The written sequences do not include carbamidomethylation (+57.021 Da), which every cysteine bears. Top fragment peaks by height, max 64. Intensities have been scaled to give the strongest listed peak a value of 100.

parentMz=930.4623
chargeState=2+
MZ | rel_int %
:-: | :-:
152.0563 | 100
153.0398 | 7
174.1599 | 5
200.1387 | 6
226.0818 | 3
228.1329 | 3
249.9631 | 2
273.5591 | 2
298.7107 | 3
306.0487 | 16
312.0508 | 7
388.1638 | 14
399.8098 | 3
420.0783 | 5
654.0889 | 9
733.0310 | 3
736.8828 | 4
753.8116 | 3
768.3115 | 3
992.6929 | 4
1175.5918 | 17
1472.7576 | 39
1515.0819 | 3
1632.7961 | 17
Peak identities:
1175.5918 → y11
1472.7576 → y14 +PTV
736.8828 → y14++
1632.7961 → y15 +C
228.1329 → b2 +NL
388.1638 → b3 +C
200.1387 → a2
Match: NLCPTVNQADVSDVSIK (prob. 0.60)
Measured neutral mass: 1858.910 Da

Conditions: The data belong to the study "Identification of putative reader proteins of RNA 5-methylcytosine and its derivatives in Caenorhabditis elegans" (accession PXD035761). Source organism: Caenorhabditis elegans. The sample: material: whole worm lysate, RNA bait pulldown; time: gravid adult; medium: NGM plates with E. coli HB101. The digestion used trypsin. Instrument of acquisition: Q Exactive. Note that fragments of known charge are reported as if singly charged.